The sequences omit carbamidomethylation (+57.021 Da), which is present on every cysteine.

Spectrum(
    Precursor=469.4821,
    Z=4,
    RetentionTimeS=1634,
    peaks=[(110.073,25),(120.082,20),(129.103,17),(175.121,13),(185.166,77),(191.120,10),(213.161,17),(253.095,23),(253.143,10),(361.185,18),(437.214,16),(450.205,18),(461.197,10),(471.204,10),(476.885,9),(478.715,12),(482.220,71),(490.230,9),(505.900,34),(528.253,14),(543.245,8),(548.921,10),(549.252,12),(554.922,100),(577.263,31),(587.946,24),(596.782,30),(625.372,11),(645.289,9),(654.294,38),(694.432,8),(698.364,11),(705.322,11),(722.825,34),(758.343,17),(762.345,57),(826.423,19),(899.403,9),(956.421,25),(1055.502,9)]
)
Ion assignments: 554.922: y15+++ | 185.166: a2 | 482.220: y13+++ | 762.345: y7 | 654.294: y12++ | 505.900: y14+++ | 722.825: y13++ | 577.263: y5 | 596.782: y11++ | 956.421: y9 | 110.073: imm H | 587.946: y16+++ | 253.095: int. HD | 120.082: imm F | 450.205: y8++ | 361.185: y3 | 758.343: y14++ | 213.161: b2 | 528.253: y10++ | 175.121: y1 | 478.715: y9++ | 705.322: y6 | 471.204: int. FAHD | 490.230: y4 | 1055.502: y10 | 645.289: y12-H2O++ | 899.403: y8
Ranking: {"LVFAHDHVGHGQSEGER": "almost certain, 99%"}
Modified residues: none | Mass error: +9.2 ppm | Matched intensity: 83% | Precursor neutral mass: 1873.899 Da | Order taken from the database: G15-E16

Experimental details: The sample is from Homo sapiens. Tandem mass spectra were obtained by HCD.